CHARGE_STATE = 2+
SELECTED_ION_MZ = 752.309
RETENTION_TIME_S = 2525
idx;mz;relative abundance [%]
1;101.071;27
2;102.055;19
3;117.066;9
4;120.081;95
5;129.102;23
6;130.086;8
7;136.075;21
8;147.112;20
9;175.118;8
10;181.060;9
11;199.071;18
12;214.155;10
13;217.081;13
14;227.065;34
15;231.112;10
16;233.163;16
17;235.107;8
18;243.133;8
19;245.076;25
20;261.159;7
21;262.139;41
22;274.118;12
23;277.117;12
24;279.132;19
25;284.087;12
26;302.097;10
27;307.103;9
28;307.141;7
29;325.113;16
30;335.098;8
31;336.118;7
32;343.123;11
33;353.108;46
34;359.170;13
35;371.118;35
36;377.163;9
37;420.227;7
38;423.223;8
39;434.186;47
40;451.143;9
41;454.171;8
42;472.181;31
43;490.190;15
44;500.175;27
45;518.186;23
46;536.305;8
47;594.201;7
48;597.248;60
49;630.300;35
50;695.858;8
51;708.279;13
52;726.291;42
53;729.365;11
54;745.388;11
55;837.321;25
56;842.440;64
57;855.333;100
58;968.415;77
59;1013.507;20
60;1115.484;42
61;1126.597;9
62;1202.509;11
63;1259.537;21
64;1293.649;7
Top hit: EDGSFIEEYGDDK (prob. 99%)
Modifications: none
Monoisotopic mass: 1502.6049 Da
Cleavages seen: 11 of 12
Observed mass: 1502.603 Da
Explained peaks: y7 = 855.33; imm F = 120.08; y8 = 968.42; y5 = 597.25; y4 = 434.19; y6 = 726.29; y9 = 1115.48; y2 = 262.14; b4-H2O = 371.12; b2-H2O = 227.07; b2 = 245.08; y7-H2O = 837.32; b5-H2O = 518.19; y1-H2O = 129.10; y11 = 1259.54; imm Y = 136.08; y1 = 147.11; a1 = 102.06; int. FI-CO = 233.16; a2 = 217.08; y6-H2O = 708.28; b3-H2O = 284.09; y10 = 1202.51; b3 = 302.10; int. YGDD = 451.14; y3 = 377.16; int. IE = 243.13; int. SF = 235.11; y1-NH3 = 130.09; int. YGD = 336.12; int. FI = 261.16

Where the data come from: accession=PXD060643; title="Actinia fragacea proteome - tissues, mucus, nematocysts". Source species: Actinia fragacea. Recorded for this sample: extract: SDT buffer protein extract, trypsin digest. Cleaved with trypsin. MS instrument: Q Exactive HF.